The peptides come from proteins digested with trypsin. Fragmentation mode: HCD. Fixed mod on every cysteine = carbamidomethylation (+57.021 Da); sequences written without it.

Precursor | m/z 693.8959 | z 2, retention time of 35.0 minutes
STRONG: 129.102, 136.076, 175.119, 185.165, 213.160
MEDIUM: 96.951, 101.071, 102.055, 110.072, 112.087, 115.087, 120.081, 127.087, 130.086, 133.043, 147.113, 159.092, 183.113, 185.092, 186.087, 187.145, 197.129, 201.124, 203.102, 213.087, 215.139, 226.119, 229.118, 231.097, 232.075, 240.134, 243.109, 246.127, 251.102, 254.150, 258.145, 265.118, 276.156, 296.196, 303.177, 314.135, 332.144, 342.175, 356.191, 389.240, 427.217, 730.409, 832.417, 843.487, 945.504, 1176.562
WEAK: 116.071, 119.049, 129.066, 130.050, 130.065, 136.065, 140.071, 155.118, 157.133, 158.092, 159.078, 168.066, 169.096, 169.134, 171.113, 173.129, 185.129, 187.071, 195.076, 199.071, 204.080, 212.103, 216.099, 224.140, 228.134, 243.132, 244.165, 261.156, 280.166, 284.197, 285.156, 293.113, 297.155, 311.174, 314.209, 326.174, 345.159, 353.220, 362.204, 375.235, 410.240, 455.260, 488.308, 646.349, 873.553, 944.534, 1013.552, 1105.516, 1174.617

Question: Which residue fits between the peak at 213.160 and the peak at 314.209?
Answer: That is a gap of 101.049, so it matches threonine (T) (residue mass 101.048).

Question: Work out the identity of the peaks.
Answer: 185.165: a2; 213.160: b2; 129.102: y1-H2O; 243.109: int. GGQ; 147.113: y1; 314.135: int. TET-H2O; 101.071: imm Q; 730.409: y7; 130.086: y1-NH3; 389.240: y3; 342.175: int. GGQV; 258.145: y2-H2O; 102.055: imm E; 296.196: b3-H2O; 276.156: y2; 356.191: int. LGGQ; 332.144: int. TET; 843.487: y8; 944.534: y9; 488.308: y4; 314.209: b3; 1174.617: y11; 228.134: int. LGG; 285.156: int. GQV

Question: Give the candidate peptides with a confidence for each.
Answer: VITETLGGQVLEK
Estimated confidence: almost certain, 99%
Probable second peptide in the scan: VIACIGETLEQR/2 at m/z 694.86, with 175.119: y1; 284.197: b3; 303.177: y2; 646.349: y5; 832.417: y7; 945.504: y8; 1176.562: y10